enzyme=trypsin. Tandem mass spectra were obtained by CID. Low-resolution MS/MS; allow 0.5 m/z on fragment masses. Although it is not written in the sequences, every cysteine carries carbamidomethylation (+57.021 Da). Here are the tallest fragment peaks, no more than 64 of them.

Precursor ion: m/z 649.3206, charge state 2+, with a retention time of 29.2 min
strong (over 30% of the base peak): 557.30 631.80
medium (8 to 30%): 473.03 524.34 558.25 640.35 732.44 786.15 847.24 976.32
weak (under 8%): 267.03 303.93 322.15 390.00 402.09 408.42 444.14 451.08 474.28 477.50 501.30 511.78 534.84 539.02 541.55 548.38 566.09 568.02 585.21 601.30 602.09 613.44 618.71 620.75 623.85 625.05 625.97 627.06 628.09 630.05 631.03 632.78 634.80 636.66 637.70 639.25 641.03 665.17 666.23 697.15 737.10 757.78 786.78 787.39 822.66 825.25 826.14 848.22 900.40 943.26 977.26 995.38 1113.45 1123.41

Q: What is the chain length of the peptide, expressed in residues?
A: It has 11 residues.

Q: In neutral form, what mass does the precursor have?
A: Taking the proton mass 1.00728 off the m/z and then multiplying by 2 gives 1296.627 Da.

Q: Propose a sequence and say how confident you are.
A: ALHEDMQGLQR - 0.99

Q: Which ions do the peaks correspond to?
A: {"473.03": "y4", "601.30": "y5", "732.44": "y6", "847.24": "y7", "976.32": "y8", "1113.45": "y9", "557.30": "y9^2", "322.15": "b3", "451.08": "b4", "566.09": "b5", "697.15": "b6", "825.25": "b7", "995.38": "b9", "1123.41": "b10", "640.35": "p-H2O^2", "826.14": "b7 13C", "848.22": "y7 13C"}

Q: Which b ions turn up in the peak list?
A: b3, b4, b5, b6, b7, b9 and b10.

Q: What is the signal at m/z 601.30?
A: m/z: 601.30 | Ion: y5 | Description: the last 5 residues (QGLQR), charge 1+

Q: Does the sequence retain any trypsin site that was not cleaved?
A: There are none.